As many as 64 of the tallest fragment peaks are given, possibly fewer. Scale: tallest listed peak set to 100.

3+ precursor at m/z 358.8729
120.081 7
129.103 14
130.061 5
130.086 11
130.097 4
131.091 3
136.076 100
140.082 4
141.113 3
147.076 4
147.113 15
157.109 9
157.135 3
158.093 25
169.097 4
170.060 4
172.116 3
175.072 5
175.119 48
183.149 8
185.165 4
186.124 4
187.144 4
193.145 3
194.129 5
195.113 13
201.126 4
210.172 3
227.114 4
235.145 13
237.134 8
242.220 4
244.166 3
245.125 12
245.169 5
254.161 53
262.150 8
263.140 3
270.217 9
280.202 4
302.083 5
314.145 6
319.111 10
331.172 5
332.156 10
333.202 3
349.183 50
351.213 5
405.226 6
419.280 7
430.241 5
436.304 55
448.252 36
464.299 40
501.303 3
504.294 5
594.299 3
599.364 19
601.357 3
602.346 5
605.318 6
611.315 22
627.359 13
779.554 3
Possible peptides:
1. RPPIYVSSR | almost certain, 99%
Formula: C48H79N15O13; Monoisotopic mass: 1073.5982 Da; Precursor error: -1.2 ppm; Explained intensity: 73%; Cleavages seen: 7 of 8; Protein's organism: Proteus mirabilis; Measured neutral mass: 1073.597 Da; Residues whose order the peaks leave open: R1-P2
Explained peaks: immonium Y (136.076) | int(SS-CO) (147.076) | y1-H2O (157.109) | y1-NH3 (158.093) | int(SS) (175.072) | y1 (175.119) | int(PP) (195.113) | int(YV-CO) (235.145) | b2-NH3 (237.134) | y2-NH3 (245.125) | b2 (254.161) | y2 (262.150) | int(YV) (263.140) | y3-H2O (331.172) | y3-NH3 (332.156) | b3-H2O (333.202) | y3 (349.183) | b3 (351.213) | y4-H2O (430.241) | a4 (436.304) | y4 (448.252) | b4 (464.299) | a5 (599.364) | y5 (611.315) | b5 (627.359)

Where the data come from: Species in the dataset: Candida albicans and Proteus mirabilis HI4320. The sample: strain: HI4320; medium: KBM cell culture medium; treatment: none (unconditioned medium); time: 5 h. Enzymatic digestion was performed using trypsin. Spectra were acquired on Q Exactive HF.